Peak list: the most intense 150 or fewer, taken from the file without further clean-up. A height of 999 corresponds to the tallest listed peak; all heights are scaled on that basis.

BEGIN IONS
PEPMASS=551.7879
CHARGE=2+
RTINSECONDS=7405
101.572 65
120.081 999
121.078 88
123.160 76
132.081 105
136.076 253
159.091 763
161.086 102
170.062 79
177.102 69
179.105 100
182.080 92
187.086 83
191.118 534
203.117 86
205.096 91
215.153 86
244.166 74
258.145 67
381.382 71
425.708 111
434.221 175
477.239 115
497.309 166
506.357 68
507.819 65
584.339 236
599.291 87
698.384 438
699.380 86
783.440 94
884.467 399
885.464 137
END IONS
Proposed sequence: AFWNSPVGPK
Match probability: 0.99
Error: +0.5 ppm | Backbone bonds with an ion: 5 of 9 | Protein: Mitochondrial pyruvate carrier (LOC112288125, A0A2K1JVL9) | Location: 6-15 | Order taken from the database: A1-F2, P6-G8, P9-K10
Ion assignments: immonium F 120.081; immonium W 159.091; a2+ 191.118; y2+ 244.166; y8-NH3++ 434.221; y5+ 497.309; y6+ 584.339; y7+ 698.384; y8+ 884.467; y8+ iso1 885.464

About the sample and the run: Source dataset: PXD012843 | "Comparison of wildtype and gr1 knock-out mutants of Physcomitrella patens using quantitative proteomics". Sampled organism(s): Physcomitrium patens. Sample conditions: material: protonema; treatment: low light; mixed genotypes: wild type background (plastid roGFP2 sensor line) and gr1 knockout. Digested with trypsin. Instrument = Q Exactive; fragmentation = HCD.